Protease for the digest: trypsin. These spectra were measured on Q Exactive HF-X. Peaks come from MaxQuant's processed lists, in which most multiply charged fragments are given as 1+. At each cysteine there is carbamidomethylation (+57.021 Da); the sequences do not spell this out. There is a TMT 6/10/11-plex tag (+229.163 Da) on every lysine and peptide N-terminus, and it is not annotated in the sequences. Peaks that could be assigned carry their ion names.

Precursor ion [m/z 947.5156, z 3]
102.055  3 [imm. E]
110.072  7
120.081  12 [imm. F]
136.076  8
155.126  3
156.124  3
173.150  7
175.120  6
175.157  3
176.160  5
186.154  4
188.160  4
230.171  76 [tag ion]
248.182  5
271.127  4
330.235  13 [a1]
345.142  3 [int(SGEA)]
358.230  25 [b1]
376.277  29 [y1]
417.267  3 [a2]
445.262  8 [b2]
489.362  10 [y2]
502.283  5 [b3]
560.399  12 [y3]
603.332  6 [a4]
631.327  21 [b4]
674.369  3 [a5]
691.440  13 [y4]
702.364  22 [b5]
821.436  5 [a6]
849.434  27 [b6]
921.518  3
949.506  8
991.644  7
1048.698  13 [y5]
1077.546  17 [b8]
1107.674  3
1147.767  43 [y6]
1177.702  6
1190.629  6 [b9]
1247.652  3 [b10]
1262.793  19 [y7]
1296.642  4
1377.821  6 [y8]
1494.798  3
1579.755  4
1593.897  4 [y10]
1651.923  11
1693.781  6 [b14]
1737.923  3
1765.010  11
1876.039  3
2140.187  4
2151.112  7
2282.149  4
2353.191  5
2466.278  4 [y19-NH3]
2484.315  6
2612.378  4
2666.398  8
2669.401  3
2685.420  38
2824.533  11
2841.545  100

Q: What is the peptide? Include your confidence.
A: QSGEAFVELGSEDDVKMALK
Probability correct: 99%